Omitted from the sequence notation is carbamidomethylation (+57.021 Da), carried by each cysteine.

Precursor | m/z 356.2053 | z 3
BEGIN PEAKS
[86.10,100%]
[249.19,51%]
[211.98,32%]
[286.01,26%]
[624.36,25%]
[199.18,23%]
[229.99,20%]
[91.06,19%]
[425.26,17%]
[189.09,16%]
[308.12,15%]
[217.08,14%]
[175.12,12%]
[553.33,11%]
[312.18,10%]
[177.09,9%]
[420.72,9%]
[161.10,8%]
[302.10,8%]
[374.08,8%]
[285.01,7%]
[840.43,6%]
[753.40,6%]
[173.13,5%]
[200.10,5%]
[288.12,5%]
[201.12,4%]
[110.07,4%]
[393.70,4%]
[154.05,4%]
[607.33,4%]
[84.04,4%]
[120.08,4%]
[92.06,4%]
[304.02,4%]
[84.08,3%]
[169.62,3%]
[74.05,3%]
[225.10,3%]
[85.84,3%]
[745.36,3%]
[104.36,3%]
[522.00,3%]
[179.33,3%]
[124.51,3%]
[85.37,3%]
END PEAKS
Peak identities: y1 at 175.12, y2 at 312.18, y3 at 425.26, y4 at 553.33, y5 at 624.36, y6 at 753.40, y7 at 840.43, y7(2+) at 420.72, y5-NH3 at 607.33, a2 at 199.18, int(LS-CO) at 173.13, int(SE-CO) at 189.09, int(AQ) at 200.10, int(LS) at 201.12, int(SE) at 217.08, int(SEA) at 288.12, immonium E-H2O at 84.04, immonium L/I at 86.10, immonium H at 110.07
Sequences that fit:
#1 LLSEAQLHR - 99%
Modified residues: none
Elemental formula: C46H79N15O14
Calculated mass: 1065.5931 Da
Precursor error: +0.9 ppm
Explained intensity: 52%
Bond coverage: 7 of 8
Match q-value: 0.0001
Measured neutral mass: 1065.594 Da
Residues whose order the peaks leave open: none

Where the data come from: Species in the dataset: Leishmania tarentolae and Trypanosoma cruzi cruzi. Enzyme: trypsin. The instrument in this experiment was Q Exactive.